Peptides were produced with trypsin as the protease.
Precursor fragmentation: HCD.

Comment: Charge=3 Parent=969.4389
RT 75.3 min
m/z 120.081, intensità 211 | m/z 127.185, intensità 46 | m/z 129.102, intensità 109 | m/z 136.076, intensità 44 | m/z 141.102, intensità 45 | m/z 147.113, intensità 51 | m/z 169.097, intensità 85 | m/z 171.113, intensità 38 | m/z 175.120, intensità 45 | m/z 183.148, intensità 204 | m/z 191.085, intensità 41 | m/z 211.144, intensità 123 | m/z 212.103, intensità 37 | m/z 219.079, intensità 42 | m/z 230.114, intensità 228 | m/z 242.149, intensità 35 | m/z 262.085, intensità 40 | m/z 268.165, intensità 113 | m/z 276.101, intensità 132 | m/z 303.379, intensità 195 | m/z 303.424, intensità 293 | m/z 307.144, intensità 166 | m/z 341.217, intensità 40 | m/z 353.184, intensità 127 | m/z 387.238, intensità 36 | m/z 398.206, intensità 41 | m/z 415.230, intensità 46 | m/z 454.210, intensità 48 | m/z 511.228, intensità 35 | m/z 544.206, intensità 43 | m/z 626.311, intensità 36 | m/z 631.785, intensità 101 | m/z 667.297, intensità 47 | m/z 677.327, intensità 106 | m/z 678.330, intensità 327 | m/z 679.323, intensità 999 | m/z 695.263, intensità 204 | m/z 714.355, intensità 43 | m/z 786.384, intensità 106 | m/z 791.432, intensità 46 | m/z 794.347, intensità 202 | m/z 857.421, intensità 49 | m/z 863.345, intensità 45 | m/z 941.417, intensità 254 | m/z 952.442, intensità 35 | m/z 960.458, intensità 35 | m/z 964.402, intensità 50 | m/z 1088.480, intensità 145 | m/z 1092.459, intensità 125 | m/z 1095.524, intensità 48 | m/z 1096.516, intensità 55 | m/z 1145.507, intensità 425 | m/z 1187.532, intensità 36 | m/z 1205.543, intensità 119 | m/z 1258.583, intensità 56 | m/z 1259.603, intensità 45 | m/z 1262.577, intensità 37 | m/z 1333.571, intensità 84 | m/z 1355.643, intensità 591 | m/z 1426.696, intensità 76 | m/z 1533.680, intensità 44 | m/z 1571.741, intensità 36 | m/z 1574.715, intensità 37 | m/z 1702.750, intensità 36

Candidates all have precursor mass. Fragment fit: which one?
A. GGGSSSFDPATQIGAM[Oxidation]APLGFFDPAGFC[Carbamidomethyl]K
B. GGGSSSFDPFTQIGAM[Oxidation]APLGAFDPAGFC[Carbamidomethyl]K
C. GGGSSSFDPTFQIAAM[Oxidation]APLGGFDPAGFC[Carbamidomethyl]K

A (GGGSSSFDPATQIGAM[Oxidation]APLGFFDPAGFC[Carbamidomethyl]K).

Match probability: 99%
Peaks accounted for: imm(F) (120.081) | y1-H2O (129.102) | PA-CO internal (141.102) | y1 (147.113) | PA internal (169.097) | IG internal (171.113) | PL-CO internal (183.148) | AM[Oxidation]-CO internal (191.085) | PL internal (211.144) | TQ-H2O internal (212.103) | AM[Oxidation] internal (219.079) | TQ internal (230.114) | QI internal (242.149) | PLG internal (268.165) | GAM[Oxidation] internal (276.101) | y2 (307.144) | PATQ internal (398.206) | PLGF internal (415.230) | y3 (454.210) | y4 (511.228) | PLGFFD internal (677.327) | y12++ (678.330) | y6 (679.323) | b8 (695.263) | y7 (794.347) | b10 (863.345) | y8 (941.417) | b11 (964.402) | y9 (1088.480) | b12 (1092.459) | y10 (1145.507) | b13-H2O (1187.532) | b13 (1205.543) | y11 (1258.583) | b14 (1262.577) | y12 (1355.643) | y13 (1426.696) | b17-H2O (1533.680)